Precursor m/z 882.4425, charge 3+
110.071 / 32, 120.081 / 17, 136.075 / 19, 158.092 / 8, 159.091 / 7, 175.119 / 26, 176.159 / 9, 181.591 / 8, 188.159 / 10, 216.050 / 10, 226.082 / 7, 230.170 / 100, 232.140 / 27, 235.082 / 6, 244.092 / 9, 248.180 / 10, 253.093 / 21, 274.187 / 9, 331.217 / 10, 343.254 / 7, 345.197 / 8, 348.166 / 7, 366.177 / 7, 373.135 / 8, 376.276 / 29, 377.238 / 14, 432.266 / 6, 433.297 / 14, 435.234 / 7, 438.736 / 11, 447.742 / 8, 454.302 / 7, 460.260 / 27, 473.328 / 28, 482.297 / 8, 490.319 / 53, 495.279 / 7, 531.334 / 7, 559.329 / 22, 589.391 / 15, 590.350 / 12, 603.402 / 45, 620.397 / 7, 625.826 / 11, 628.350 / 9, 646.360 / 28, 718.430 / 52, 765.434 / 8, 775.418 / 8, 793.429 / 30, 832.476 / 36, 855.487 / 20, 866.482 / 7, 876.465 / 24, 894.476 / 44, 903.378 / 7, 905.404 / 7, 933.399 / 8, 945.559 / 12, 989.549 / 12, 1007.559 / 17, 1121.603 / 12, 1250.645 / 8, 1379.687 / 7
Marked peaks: 175.119 y1 +R | 232.140 y2 +G | 903.378 y8 | 377.238 b1 +(tmt)-F | 490.319 b2 +L | 589.391 b3 +V | 718.430 b4 +E | 832.476 b5 +N | 945.559 b6 +I | 158.092 y1-NH3 | 373.135 int. EEN | 110.071 H immonium | 120.081 F immonium | 230.170 whole tag
Proposed sequence: (tmt)-FLVENILANHQSFPSEENDGR
Confidence in the match: 0.90
Also possible: n/a
Mods: a TMT 6/10/11-plex tag on the N-terminus
Elemental formula: C113[13C]4H178N31[15N]O38
Calculated monoisotopic mass: 2644.3084 Da
Matched intensity: 38%
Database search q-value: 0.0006
Neutral mass: 2644.306 Da
Stretches of unproven order: L7-F13, P14-D19

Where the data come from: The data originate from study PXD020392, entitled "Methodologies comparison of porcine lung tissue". Species: Sus scrofa domesticus. Recorded for this sample: material: lung tissue; tmt mix: control and hydrogen sulfide inhalation lung samples; fraction: fraction 4. The sample was digested using trypsin. Fragmentation: HCD; instrument: Orbitrap Fusion Lumos.